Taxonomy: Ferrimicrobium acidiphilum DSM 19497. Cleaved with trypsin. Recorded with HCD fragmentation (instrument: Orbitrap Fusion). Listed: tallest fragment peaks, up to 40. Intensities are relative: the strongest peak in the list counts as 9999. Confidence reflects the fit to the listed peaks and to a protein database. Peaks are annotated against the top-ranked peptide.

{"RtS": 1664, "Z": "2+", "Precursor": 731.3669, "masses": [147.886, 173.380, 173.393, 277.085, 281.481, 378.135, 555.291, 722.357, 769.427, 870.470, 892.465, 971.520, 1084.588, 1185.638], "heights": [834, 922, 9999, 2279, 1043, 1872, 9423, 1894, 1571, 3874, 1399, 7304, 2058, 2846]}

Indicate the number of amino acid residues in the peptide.
Number of residues: 13.

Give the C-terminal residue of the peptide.
Arginine, i.e. R.

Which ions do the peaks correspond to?
mz,ion
555.291,y5+
769.427,y7+ +TI
870.470,y8+ +T
971.520,y9+ +T
1084.588,y10+ +I
1185.638,y11+ +T
277.085,b2+ +M[Oxidation]E
378.135,b3+ +T
722.357,p-H2O++

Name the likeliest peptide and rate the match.
M[Oxidation]ETITTTIPAPDR
Chance of being right: 99%

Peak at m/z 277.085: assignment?
m/z 277.085 is due to b2+, that is, the first 2 residues (ME), charge 1+.

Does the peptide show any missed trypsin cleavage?
No.